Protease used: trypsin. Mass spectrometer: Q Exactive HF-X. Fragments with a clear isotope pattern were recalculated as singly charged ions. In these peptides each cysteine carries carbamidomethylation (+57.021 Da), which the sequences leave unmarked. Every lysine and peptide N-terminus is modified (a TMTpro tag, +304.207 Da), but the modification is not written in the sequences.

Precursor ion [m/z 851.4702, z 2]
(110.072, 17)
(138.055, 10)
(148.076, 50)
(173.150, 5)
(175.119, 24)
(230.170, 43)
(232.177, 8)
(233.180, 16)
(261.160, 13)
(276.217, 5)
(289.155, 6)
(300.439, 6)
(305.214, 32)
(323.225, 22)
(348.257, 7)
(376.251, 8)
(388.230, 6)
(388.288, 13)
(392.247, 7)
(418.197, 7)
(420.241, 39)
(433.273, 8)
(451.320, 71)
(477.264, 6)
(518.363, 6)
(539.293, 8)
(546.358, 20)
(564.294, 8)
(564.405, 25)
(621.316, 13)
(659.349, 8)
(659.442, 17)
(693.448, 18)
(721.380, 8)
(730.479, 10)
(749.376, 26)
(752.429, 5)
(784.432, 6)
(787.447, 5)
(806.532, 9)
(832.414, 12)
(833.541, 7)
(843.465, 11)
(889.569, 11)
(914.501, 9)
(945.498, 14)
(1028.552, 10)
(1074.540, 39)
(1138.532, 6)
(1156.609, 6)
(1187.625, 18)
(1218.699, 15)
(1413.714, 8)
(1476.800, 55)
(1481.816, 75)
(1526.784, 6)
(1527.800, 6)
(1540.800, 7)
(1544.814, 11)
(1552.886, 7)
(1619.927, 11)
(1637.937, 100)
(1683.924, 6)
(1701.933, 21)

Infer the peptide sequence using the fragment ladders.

Neutral precursor mass: 1700.926 Da, from m/z 851.4702 at charge 2+.

From a start of water plus a proton (19.018), the y ions read from the C-terminal end:
y1 451.320: +432.302 = K(+304.21)
y2 564.405: +113.085 = L/I
y3 693.448: +129.043 = E
y4 806.532: +113.084 = L/I
Whole peptide (MH+) minus the last y ion: 895.40 = an open gap

b ions: N-terminus first, starting mass one proton (1.007):
b1 420.241: +419.234 = D with the terminal +304.21
b2 477.264: +57.023 = G
b3 564.294: +87.030 = S
b4 621.316: +57.022 = G
b5 749.376: +128.060 = Q
b(n) 1138.532: +389.156 = an open gap
Remaining mass between the last b ion and MH+ - H2O: 545.39 = possibly K(+304.21) + L/I (order not shown)

Across the two ladders, b 749.376 to the complement of y 806.532: 147.03 = M(+15.99)

The assignment is DGSGQM(ox)LEIK, and calculation gives its mass as 1700.926 Da. Caveat: nothing in these steps tells L from I.

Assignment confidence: 0.99
Fragment assignments:
305.21	whole tag
392.25	a1+
420.24	b1+
451.32	y1+
477.26	b2+
564.29	b3+
564.41	y2+
621.32	b4+
693.45	y3+
721.38	a5+
749.38	b5+
806.53	y4+
832.41	b6-CH4SO+
889.57	y5-CH4SO+
945.50	b7-CH4SO+
1074.54	b8-CH4SO+
1138.53	b8+
1187.63	b9-CH4SO+
1218.70	y9-CH4SO+
1701.93	prec+